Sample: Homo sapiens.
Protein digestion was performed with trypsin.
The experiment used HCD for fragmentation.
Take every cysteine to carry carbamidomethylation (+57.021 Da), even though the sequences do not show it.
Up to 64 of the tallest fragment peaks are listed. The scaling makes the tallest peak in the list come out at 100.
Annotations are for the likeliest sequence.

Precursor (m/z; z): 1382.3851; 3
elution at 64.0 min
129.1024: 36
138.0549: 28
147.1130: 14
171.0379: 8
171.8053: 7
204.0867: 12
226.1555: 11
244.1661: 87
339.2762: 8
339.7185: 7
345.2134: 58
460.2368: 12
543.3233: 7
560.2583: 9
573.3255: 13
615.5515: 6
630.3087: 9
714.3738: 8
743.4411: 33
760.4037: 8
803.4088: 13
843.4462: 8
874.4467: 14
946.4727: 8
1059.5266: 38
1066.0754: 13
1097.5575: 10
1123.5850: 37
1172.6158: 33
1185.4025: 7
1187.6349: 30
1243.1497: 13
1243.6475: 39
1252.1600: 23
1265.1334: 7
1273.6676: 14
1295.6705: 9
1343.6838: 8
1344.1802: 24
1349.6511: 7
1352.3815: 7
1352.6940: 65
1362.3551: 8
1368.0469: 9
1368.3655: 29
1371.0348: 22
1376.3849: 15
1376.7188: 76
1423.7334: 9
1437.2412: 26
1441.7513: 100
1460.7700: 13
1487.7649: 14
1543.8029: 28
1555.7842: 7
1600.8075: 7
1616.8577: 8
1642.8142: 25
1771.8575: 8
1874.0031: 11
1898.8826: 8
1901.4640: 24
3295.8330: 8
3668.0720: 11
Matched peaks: 147.1130: y1 +K, 244.1661: y2 +P, 345.2134: y3 +T, 460.2368: y4 +D, 573.3255: y5 +L, 803.4088: y7 +TE, 874.4467: y8 +A, 1059.5266: y10 +NA, 1172.6158: y11 +I, 1273.6676: y12 +T, 1441.7513: y14 +PA, 1555.7842: y15 +N, 1642.8142: y16 +S, 1771.8575: y17 +E, 1265.1334: y24 2+, 743.4411: b7, 1460.7700: b14, 1616.8577: b16 +GV, 1874.0031: b19 +SAV, 1066.0754: b21 2+ +KE, 1123.5850: b22 2+ +D, 1187.6349: b23 2+ +K, 1252.1600: b24 2+ +E, 1295.6705: b25 2+ +S, 1352.6940: b26 2+ +N, 1543.8029: b30 2+, 1600.8075: b31 2+ +N, 129.1024: y1-H2O, 226.1555: y2-H2O, 1423.7334: y14-H2O, 843.4462: b17-H2O 2+, 1243.1497: b24-H2O 2+, 1243.6475: b24-NH3 2+, 1343.6838: b26-H2O 2+, 1344.1802: b26-NH3 2+, 1376.3849: precursor-H2O 3+, 1376.7188: precursor-NH3 3+
First choice: TTLTGLRPGTEYGIGVSAVKEDKESNPATINAATELDTPK - firm
Modified residues: none
Formula: C178H294N48O65
Calculated monoisotopic mass: 4144.1176 Da
Precursor error: +3.8 ppm
Bond coverage: 21 of 39
Species: Homo sapiens
Observed mass: 4144.133 Da